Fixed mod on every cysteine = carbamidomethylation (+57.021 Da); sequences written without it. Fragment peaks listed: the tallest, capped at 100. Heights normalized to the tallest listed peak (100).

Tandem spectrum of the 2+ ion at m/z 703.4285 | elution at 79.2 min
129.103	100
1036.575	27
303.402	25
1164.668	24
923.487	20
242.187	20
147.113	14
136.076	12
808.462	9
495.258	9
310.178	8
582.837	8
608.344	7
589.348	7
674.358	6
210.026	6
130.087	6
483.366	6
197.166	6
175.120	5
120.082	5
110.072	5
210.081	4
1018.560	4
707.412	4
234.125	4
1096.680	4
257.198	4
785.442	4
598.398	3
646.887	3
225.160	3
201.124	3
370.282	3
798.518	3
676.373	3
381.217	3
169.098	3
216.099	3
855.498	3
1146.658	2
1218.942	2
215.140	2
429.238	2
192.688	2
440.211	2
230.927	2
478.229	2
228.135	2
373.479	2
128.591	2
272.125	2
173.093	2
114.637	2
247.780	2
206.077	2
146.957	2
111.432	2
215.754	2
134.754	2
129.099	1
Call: LKKLDTVINAYK - secure
Precursor mass error: +6.0 ppm
Explained intensity: 72%
Assigned peaks:
* 147.113 = y(1)
* 310.178 = y(2)
* 381.217 = y(3)
* 495.258 = y(4)
* 608.344 = y(5)
* 707.412 = y(6)
* 808.462 = y(7)
* 923.487 = y(8)
* 1036.575 = y(9)
* 1164.668 = y(10)
* 582.837 = y(10)++
* 646.887 = y(11)++
* 242.187 = b(2)
* 370.282 = b(3)
* 483.366 = b(4)
* 598.398 = b(5)
* 798.518 = b(7)
* 1096.680 = b(10)
* 129.103 = y(1)-H2O
* 130.087 = y(1)-NH3
* 478.229 = y(4)-NH3
* 1018.560 = y(9)-H2O
* 1146.658 = y(10)-H2O
* 225.160 = b(2)-NH3
* 201.124 = internal TV
* 228.135 = internal IN
* 257.198 = internal KK
* 429.238 = internal LDTV
* 136.076 = imm Y

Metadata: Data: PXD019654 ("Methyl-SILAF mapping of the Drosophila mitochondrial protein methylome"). The sample is from Drosophila melanogaster. Peptides were generated by digestion with trypsin. The fragmentation method was HCD.